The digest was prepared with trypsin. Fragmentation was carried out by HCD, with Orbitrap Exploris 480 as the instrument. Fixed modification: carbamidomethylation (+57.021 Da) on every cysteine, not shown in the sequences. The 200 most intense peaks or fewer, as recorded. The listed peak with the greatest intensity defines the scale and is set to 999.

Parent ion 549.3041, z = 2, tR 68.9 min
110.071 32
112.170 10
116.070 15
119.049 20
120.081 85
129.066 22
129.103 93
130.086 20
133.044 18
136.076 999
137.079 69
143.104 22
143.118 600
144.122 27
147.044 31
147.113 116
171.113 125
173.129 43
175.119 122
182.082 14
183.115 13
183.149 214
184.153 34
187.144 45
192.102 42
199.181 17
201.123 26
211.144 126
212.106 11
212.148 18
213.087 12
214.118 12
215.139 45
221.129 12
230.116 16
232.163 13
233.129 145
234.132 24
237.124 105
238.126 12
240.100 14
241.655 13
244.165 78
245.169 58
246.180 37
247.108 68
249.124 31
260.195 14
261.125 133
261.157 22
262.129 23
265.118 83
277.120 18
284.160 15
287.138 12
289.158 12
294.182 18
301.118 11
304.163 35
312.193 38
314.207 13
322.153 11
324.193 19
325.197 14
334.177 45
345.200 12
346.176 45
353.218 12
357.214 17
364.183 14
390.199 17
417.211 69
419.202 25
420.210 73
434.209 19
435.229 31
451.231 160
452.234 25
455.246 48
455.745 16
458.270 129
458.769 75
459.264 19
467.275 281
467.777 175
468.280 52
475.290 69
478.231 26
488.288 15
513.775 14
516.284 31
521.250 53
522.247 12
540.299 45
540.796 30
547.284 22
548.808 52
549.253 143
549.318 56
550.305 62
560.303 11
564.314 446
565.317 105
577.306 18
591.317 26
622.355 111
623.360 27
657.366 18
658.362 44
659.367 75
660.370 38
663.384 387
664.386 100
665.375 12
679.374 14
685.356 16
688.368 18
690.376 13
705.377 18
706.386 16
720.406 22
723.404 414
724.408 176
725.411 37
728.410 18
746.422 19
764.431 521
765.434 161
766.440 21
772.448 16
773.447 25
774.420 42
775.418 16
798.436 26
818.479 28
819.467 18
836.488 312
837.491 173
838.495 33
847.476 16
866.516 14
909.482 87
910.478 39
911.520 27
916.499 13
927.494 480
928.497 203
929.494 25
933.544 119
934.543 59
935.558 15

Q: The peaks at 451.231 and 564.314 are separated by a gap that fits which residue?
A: The distance between the peaks is 113.083, which fits the residue mass of leucine or isoleucine (L/I), 113.084.

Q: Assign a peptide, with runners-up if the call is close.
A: GIYTVLFER (99%)

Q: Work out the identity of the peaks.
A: 175.119 = y1; 304.163 = y2; 451.231 = y3; 564.314 = y4; 663.384 = y5; 764.431 = y6; 927.494 = y7; 171.113 = b2; 334.177 = b3; 435.229 = b4; 287.138 = y2-NH3; 434.209 = y3-NH3; 547.284 = y4-NH3; 746.422 = y6-H2O; 909.482 = y7-H2O; 455.246 = y7-H2O^2+; 417.211 = b4-H2O; 516.284 = b5-H2O; 143.118 = a2; 540.299 = precursor-H2O^2+; 173.129 = int TV-CO; 183.115 = int TV-H2O; 201.123 = int TV; 237.124 = int YT-CO; 247.108 = int YT-H2O; 249.124 = int FE-CO; 265.118 = int YT; 277.120 = int FE; 314.207 = int TVL; 120.081 = F immonium; 136.076 = Y immonium; 137.079 = Y immonium M+1; 144.122 = a2 M+1; 238.126 = int YT-CO M+1; 452.234 = y3 M+1; 455.745 = y7-H2O^2+ M+1; 540.796 = precursor-H2O^2+ M+1; 565.317 = y4 M+1; 664.386 = y5 M+1; 765.434 = y6 M+1; 766.440 = y6 M+2; 910.478 = y7-H2O M+1; 928.497 = y7 M+1; 929.494 = y7 M+2